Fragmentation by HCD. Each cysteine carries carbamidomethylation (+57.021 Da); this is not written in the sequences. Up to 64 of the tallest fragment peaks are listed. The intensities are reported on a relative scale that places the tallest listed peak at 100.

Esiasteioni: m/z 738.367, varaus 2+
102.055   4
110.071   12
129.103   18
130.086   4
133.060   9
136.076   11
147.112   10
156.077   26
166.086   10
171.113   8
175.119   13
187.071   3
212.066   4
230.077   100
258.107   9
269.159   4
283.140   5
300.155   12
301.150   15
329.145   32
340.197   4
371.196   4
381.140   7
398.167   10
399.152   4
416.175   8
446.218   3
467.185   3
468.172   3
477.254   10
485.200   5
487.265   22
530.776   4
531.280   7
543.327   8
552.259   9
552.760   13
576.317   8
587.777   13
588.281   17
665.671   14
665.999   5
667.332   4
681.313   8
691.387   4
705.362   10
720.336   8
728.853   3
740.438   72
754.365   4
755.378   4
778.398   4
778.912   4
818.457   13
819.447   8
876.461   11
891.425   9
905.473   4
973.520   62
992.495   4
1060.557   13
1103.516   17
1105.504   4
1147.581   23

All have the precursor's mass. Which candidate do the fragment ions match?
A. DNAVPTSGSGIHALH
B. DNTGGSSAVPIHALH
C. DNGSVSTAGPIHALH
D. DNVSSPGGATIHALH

D, DNVSSPGGATIHALH. Looking at matched b and y ions, we get 5 for A, 5 for B, 5 for C and 15 for D.

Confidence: 99%
What each peak is: y(1) (156.077), y(2) (269.159), y(3) (340.197), y(4) (477.254), y(6) (691.387), y(8) (819.447), y(9) (876.461), y(10) (973.520), y(10)^2 (487.265), y(11) (1060.557), y(11)^2 (530.776), y(12) (1147.581), b(2) (230.077), b(3) (329.145), b(4) (416.175), b(2)-H2O (212.066), b(4)-H2O (398.167), b(4)-NH3 (399.152), b(5)-H2O (485.200), a(3) (301.150), internal PGGA (283.140), immonium H (110.071)